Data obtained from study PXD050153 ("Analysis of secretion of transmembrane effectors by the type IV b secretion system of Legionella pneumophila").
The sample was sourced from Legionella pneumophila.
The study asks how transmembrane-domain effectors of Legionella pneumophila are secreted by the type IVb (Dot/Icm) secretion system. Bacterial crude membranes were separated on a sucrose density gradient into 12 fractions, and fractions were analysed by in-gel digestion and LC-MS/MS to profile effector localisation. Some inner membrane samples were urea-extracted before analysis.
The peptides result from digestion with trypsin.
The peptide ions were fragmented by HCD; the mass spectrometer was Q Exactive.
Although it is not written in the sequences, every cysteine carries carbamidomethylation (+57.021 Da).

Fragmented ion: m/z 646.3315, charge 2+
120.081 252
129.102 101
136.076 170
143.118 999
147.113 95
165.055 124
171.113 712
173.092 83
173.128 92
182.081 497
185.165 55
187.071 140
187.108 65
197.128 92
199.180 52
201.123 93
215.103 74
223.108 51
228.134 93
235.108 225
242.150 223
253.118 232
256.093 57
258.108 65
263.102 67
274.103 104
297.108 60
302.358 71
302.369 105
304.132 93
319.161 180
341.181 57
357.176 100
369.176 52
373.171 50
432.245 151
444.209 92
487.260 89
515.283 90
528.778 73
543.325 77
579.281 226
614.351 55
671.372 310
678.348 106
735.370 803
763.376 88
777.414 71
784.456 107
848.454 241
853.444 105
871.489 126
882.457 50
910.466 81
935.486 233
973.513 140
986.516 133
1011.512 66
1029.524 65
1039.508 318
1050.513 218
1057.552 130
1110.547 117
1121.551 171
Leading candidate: GLADSLGVM[Oxidation]IGDK
Chance of being right: 0.99
Next best: none found
Modifications: oxidation on M9; Molecular formula: C54H94N14O20S; Calculated mass: 1290.6490 Da; Mass error: -0.4 ppm; Explained intensity: 62%; Backbone bonds with an ion: 10 of 12; Stretches of unproven order: G1-L2, G11-D12
Marked peaks: {"y1-H2O": 129.102, "a2": 143.118, "y1": 147.113, "b2": 171.113, "internal-SL-CO": 173.128, "internal-AD": 187.071, "internal-SL": 201.123, "b3": 242.150, "internal-ADS-H2O": 256.093, "internal-ADS": 274.103, "internal-GVM[Oxidation]": 304.132, "y3": 319.161, "b4": 357.176, "internal-DSLG": 373.171, "y4": 432.245, "b5": 444.209, "y5-CH4SO": 515.283, "y5": 579.281, "y6-CH4SO": 614.351, "y7-CH4SO": 671.372, "y6": 678.348, "y7": 735.370, "y8-CH4SO": 784.456, "y8": 848.454, "y9-CH4SO": 871.489, "y9": 935.486, "y10-CH4SO": 986.516, "y10": 1050.513, "y11-CH4SO": 1057.552, "y11": 1121.551}